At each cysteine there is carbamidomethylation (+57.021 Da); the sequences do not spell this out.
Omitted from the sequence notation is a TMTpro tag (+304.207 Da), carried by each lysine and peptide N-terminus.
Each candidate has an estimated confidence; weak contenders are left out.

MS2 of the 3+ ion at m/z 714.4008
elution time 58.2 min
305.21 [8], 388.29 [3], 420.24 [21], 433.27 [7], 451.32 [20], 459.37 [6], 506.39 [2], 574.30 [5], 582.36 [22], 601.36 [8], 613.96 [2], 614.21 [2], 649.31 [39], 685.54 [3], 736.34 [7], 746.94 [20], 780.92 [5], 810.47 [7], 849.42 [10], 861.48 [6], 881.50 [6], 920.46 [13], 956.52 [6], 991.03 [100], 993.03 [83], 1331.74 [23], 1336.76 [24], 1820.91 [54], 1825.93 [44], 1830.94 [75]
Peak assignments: 305.21 whole tag; 420.24 b1; 451.32 y1; 574.30 b8²⁺; 582.36 y2; 649.31 b3; 736.34 b4; 746.94 y11²⁺; 810.47 y4; 849.42 b5; 861.48 y13²⁺; 881.50 y5; 920.46 b6
What it could be:
* DNDSLAARLAVEMK (99%)
Intensity explained: 29%; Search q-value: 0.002; Protein's organism: Homo sapiens; Stretches of unproven order: N2-D3, A7-R8, V11-E12

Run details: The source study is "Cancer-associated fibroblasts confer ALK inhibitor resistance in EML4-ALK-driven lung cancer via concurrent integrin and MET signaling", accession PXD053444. The sample under study is from Homo sapiens. The sample: run type: fraction series; extract: whole proteome (no phospho-enrichment); tmt channels: vehicle (DMSO) or ALK inhibitor (AL1), monoculture or coculture with fibroblasts, 4 replicates each; fraction: 14. For digestion, trypsin was used. Instrument of acquisition: Q Exactive.